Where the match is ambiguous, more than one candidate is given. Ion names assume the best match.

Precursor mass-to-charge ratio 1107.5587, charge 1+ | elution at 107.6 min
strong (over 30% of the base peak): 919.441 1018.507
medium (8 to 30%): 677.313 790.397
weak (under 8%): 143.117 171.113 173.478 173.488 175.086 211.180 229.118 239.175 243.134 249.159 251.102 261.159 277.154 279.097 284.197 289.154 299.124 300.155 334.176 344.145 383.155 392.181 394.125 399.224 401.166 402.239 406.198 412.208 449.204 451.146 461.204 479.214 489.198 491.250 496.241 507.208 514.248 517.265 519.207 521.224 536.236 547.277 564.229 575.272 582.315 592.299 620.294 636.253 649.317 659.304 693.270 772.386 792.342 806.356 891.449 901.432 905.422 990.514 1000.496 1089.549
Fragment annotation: a2 at 143.117, b2 at 171.113, internal-LD at 229.118, internal-LE at 243.134, internal-YL-CO at 249.159, internal-DY-CO at 251.102, internal-YL at 277.154, internal-DY at 279.097, b3 at 284.197, y3-H2O at 300.155, internal-LDD at 344.145, internal-DYL at 392.181, internal-DDY at 394.125, b4 at 399.224, internal-YLE at 406.198, b5-H2O at 496.241, internal-LDDY at 507.208, b5 at 514.248, internal-DYLE at 521.224, a6 at 649.317, b6-H2O at 659.304, b6 at 677.313, b7-H2O at 772.386, b7 at 790.397, y7-H2O at 806.356, a8 at 891.449, b8-H2O at 901.432, b8 at 919.441, a9 at 990.514, b9-H2O at 1000.496, b9 at 1018.507, p-H2O at 1089.549
Candidate: GLLDDYLEVA
Confidence in the match: 0.99
Error: +1.7 ppm
Intensity explained: 74%
Cleavages seen: 8 of 9
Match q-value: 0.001
Neutral mass: 1106.551 Da
Residues whose order the peaks leave open: G1-L2

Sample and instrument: Sample organism: Homo sapiens. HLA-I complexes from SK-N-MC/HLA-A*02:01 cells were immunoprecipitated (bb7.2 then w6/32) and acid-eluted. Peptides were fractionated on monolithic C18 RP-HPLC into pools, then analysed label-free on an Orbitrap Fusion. Conditions of this sample: run type: fraction series; strain: SK-N-MC expressing HLA-A*02:01; material: cells; health: Ewing sarcoma; treatment: untreated; extract: HLA class I peptides (bb7.2 immunoprecipitation); fraction: 4. Peptides analyzed as is, no protease digest. Spectra were acquired on Orbitrap Fusion.